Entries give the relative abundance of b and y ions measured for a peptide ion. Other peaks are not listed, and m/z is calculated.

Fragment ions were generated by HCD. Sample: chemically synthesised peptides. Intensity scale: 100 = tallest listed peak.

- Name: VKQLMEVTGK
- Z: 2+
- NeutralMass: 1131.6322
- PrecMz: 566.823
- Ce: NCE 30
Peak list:
1033.571:4% y9+
929.512:1% b8+
905.476:100% y8+
777.417:56% y7+
664.333:33% y6+
600.354:6% b5+
533.293:12% y5+
517.289:60% y9++
469.313:5% b4+
404.250:14% y4+
356.229:22% b3+
305.182:22% y3+
228.171:36% b2+
204.134:13% y2+
147.113:9% y1+

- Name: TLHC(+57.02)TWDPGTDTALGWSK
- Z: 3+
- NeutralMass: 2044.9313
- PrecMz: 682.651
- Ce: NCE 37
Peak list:
1132.563:15% y11+
1068.457:5% b9+
1035.510:34% y10+
978.489:20% y9+
916.407:10% y16++
914.383:63% b7+
877.441:34% y8+
799.356:13% b6+
762.414:45% y7+
661.367:43% y6+
613.276:25% b5+
590.330:61% y5+
566.785:14% y11++
512.229:35% b4+
477.246:90% y4+
457.695:6% b7++
420.224:33% y3+
400.181:6% b6++
352.198:100% b3+
307.142:6% b5++
234.145:84% y2+
215.139:7% b2+
147.113:43% y1+

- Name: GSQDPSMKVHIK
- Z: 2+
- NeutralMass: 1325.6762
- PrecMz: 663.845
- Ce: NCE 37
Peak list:
1054.571:26% y9+
939.544:100% y8+
842.492:36% y7+
755.460:19% y6+
624.419:16% y5+
534.251:15% b10++
496.324:28% y4+
470.276:47% y8++
397.256:62% y3+
388.146:24% b4+
260.197:34% y2+
147.113:66% y1+

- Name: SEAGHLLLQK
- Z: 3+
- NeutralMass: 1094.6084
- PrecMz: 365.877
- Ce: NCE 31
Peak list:
808.504:7% y7+
751.482:6% y6+
708.367:10% b7+
614.424:71% y5+
595.283:13% b6+
501.340:70% y4+
482.199:15% b5+
440.274:29% y8++
404.756:36% y7++
388.255:56% y3+
376.245:67% y6++
275.171:57% y2+
217.082:74% b2+
147.113:100% y1+

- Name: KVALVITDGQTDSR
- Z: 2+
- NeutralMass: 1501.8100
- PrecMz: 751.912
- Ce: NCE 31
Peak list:
1374.722:15% y13+
1275.654:53% y12+
1241.674:7% b12+
1204.617:26% y11+
1091.533:64% y10+
992.464:100% y9+
879.380:66% y8+
840.519:6% b8+
778.333:22% y7+
725.492:6% b7+
663.306:42% y6+
624.444:14% b6+
511.360:31% b5+
478.226:2% y4+
412.292:16% b4+
377.178:2% y3+
299.208:10% b3+
262.151:43% y2+
228.171:8% b2+
175.119:5% y1+

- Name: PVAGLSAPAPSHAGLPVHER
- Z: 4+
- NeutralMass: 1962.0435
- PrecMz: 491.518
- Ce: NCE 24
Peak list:
878.484:3% y8+
848.450:2% y17++
807.447:3% y7+
763.397:17% y15++
719.881:11% y14++
684.363:100% y13++
663.862:5% b15++
637.342:13% y5+
635.836:14% y12++
607.320:5% b14++
600.318:56% y11++
596.340:17% b7+
589.648:4% y18+++
565.969:1% y17+++
551.791:5% y10++
540.289:2% y4+
525.303:15% b6+
509.267:4% y15+++
508.275:7% y9++
480.257:8% y14+++
456.577:80% y13+++
441.220:7% y3+
439.746:3% y8++
438.271:7% b5+
404.227:1% y7++
400.548:21% y11+++
368.197:2% y10+++
339.186:2% y9+++
325.187:5% b4+
319.174:11% y5++
304.162:1% y2+
268.166:7% b3+
221.114:2% y3++
197.128:17% b2+
175.119:3% y1+

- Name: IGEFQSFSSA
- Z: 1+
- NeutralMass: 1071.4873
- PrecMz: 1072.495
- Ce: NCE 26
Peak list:
983.447:22% b9+
959.411:4% y9+
902.389:7% y8+
896.415:28% b8+
809.383:78% b7+
773.346:38% y7+
662.314:72% b6+
626.278:60% y6+
575.282:100% b5+
498.219:32% y5+
447.224:56% b4+
411.187:23% y4+
300.155:70% b3+
264.119:11% y3+
177.087:5% y2+
171.113:11% b2+

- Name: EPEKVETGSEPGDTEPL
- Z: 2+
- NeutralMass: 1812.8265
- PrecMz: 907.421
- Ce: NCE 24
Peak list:
1585.686:18% b15+
1458.696:1% y14+
1456.644:2% b14+
1355.596:2% b13+
1330.601:1% y13+
1240.569:1% b12+
1231.532:1% y12+
1183.548:1% b11+
1102.490:3% y11+
1086.495:15% b10+
1001.442:2% y10+
957.452:2% b9+
944.421:1% y9+
870.420:1% b8+
857.389:2% y8+
842.899:1% y16++
841.873:1% b16++
813.399:2% b7+
793.347:6% b15++
728.826:1% b14++
728.346:30% y7+
712.351:3% b6+
678.302:1% b13++
631.293:1% y6+
592.278:1% b11++
583.309:2% b5+
574.272:1% y5+
484.240:1% b4+
459.245:1% y4+
358.197:2% y3+
356.145:1% b3+
229.155:100% y2+
227.103:1% b2+
132.102:2% y1+

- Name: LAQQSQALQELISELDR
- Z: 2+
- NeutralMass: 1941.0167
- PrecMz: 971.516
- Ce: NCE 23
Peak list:
1652.885:1% b15+
1629.844:4% y14+
1539.801:2% b14+
1501.786:13% y13+
1414.754:11% y12+
1410.759:3% b13+
1323.727:28% b12+
1286.695:25% y11+
1215.658:26% y10+
1210.643:18% b11+
1102.574:35% y9+
1097.559:12% b10+
974.515:29% y8+
968.516:16% b9+
914.974:5% y16++
879.455:33% y15++
845.473:22% y7+
840.457:23% b8+
815.426:8% y14++
732.389:32% y6+
727.373:22% b7+
656.336:20% b6+
619.305:100% y5+
532.273:16% y4+
528.278:15% b5+
441.246:19% b4+
403.230:22% y3+
313.187:14% b3+
290.146:16% y2+
185.128:3% b2+
175.119:9% y1+

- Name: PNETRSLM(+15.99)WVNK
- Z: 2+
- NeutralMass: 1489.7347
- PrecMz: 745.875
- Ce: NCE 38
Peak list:
1131.525:19% b9+
945.446:62% b8+
798.410:25% b7+
598.294:21% b5+
473.227:44% b8++
399.709:11% b7++
360.224:17% y3+
341.146:22% b3+
261.156:100% y2+
212.103:47% b2+
147.113:77% y1+

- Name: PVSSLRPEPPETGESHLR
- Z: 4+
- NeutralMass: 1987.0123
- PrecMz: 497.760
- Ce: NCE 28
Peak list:
928.448:5% y8+
866.473:4% b8+
809.421:4% y14++
799.406:19% y7+
698.358:26% y6+
641.337:12% y5+
630.994:24% y17+++
597.971:100% y16+++
595.314:23% b11++
568.960:5% y15+++
561.781:26% y10++
530.793:4% b10++
513.254:4% y9++
512.294:21% y4+
482.267:21% b9++
433.740:13% b8++
425.262:6% y3+
400.206:20% y7++
349.683:11% y6++
288.203:6% y2+
284.160:3% b3+
256.651:8% y4++
197.128:28% b2+
175.119:6% y1+